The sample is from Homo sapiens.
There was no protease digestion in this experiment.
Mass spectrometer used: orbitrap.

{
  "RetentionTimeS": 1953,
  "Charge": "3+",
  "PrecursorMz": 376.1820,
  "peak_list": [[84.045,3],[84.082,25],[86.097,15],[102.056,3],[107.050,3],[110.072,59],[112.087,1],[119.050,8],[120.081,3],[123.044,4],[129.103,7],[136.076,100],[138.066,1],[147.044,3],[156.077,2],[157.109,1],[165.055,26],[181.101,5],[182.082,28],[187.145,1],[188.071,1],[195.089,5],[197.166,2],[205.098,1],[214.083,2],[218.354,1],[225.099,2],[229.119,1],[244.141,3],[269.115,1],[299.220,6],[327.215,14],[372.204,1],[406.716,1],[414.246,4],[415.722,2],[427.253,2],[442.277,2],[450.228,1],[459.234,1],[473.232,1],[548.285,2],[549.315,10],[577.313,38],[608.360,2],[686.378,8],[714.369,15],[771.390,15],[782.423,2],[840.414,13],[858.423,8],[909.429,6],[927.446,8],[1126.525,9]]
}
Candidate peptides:
* RSLGYHGSSY (near certain)
Mods: none; Elemental formula: C49H71N15O16; Theoretical neutral mass: 1125.5203 Da; Precursor error: +3.4 ppm; Backbone bonds with an ion: 7 of 9; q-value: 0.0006; Species: Homo sapiens; Order not shown by the fragments: R1-S2, L3-G4
Peak labels:
- 86.097: immonium L/I
- 110.072: immonium H
- 112.087: immonium R-NH3
- 136.076: immonium Y
- 182.082: y1
- 195.089: HG internal
- 244.141: b2
- 269.115: y2
- 414.246: b4
- 473.232: b9++
- 549.315: a5
- 577.313: b5
- 686.378: a6
- 714.369: b6
- 771.390: b7
- 840.414: b8-H2O
- 858.423: b8
- 927.446: b9-H2O
- 1126.525: parent